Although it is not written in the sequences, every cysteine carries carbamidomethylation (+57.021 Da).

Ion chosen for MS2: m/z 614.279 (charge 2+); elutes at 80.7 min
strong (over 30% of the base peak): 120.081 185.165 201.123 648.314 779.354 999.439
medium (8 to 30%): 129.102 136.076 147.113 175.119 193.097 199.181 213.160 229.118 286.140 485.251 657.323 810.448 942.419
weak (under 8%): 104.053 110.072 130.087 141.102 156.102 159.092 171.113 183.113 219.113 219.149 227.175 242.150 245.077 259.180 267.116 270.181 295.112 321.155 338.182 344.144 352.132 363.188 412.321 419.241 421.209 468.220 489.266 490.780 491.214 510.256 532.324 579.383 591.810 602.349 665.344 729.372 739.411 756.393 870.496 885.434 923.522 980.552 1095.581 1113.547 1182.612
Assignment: DLGYMYFYR (very strong)
Elemental formula: C59H78N12O15S
Matched intensity: 60%
Bond coverage: 7 of 8
Source protein: Ubiquitin carboxyl-terminal hydrolase 13 (USP13, Q92995)
Position in protein: 851-859
Precursor neutral mass: 1226.543 Da
Order not shown by the fragments: D1-L2
Annotated peaks: immonium M (104.053), immonium F (120.081), immonium Y (136.076), internal LG (171.113), y1 (175.119), a2 (201.123), b2 (229.118), internal YM-CO (267.116), b3 (286.140), internal YM (295.112), y2-NH3 (321.155), y2 (338.182), internal GYM (352.132), y3-NH3 (468.220), y3 (485.251), y4 (648.314), y5 (779.354), y6 (942.419), y7 (999.439)

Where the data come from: Biological source: Homo sapiens. Conditions of this sample: material: bladder tissue; method: LC-MS/MS, Q Exactive HF. Protein cleavage by trypsin. The peptide ions were fragmented by HCD.